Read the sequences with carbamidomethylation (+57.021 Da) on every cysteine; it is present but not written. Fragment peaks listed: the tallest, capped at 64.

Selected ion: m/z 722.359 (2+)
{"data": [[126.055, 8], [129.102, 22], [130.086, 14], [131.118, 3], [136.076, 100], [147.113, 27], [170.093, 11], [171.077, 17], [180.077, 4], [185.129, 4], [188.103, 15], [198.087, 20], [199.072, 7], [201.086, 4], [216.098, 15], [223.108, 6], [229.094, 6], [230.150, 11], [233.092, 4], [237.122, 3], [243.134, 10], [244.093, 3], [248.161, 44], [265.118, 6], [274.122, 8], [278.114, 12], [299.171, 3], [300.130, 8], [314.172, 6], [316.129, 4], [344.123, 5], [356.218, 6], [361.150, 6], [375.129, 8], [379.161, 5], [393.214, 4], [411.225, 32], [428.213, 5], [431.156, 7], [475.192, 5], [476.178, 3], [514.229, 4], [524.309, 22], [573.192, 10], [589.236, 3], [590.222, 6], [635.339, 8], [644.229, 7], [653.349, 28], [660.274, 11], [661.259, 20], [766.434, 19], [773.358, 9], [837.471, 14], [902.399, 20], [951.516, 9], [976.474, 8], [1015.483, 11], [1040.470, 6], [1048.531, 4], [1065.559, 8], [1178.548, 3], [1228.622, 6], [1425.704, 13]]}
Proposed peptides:
1. QSYNNAIELYTK: firm, 99%
Molecular formula: C64H98N16O22
Monoisotopic mass: 1442.7042 Da
Explained intensity: 81%
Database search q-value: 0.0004
Precursor neutral mass: 1442.703 Da
Order not fixed by the main ion series: Q1-S2
Labelled peaks: 147.11 (y(1)); 248.16 (y(2)); 411.23 (y(3)); 524.31 (y(4)); 653.35 (y(5)); 766.43 (y(6)); 837.47 (y(7)); 951.52 (y(8)); 1065.56 (y(9)); 1228.62 (y(10)); 216.10 (b(2)); 379.16 (b(3)); 129.10 (y(1)-H2O); 130.09 (y(1)-NH3); 230.15 (y(2)-H2O); 393.21 (y(3)-H2O); 635.34 (y(5)-H2O); 1048.53 (y(9)-NH3); 198.09 (b(2)-H2O); 199.07 (b(2)-NH3); 361.15 (b(3)-H2O); 475.19 (b(4)-H2O); 476.18 (b(4)-NH3); 589.24 (b(5)-H2O); 590.22 (b(5)-NH3); 660.27 (b(6)-H2O); 661.26 (b(6)-NH3); 773.36 (b(7)-H2O); 902.40 (b(8)-H2O); 1015.48 (b(9)-H2O); 1178.55 (b(10)-H2O); 188.10 (a(2)); 185.13 (internal-AI); 229.09 (internal-NN); 237.12 (internal-YT-CO); 243.13 (internal-IE); 265.12 (internal-YT); 278.11 (internal-YN); 299.17 (internal-NAI); 300.13 (internal-NNA); 314.17 (internal-AIE); 356.22 (internal-IEL); 428.21 (internal-NAIE); 136.08 (Imm-Y)

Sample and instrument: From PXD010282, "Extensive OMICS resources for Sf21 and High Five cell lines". Organisms in this study: Spodoptera frugiperda and Trichoplusia ni. Recorded for this sample: strain: Sf21; material: cells; extract: tryptic peptides, high pH reversed-phase prefractionated; method: MaxQuant Andromeda peak list, HCD FTMS. The proteins were cleaved with trypsin. These are deconvoluted peaks, so an ion of higher charge, the precursor included, can appear at its 1+ m/z.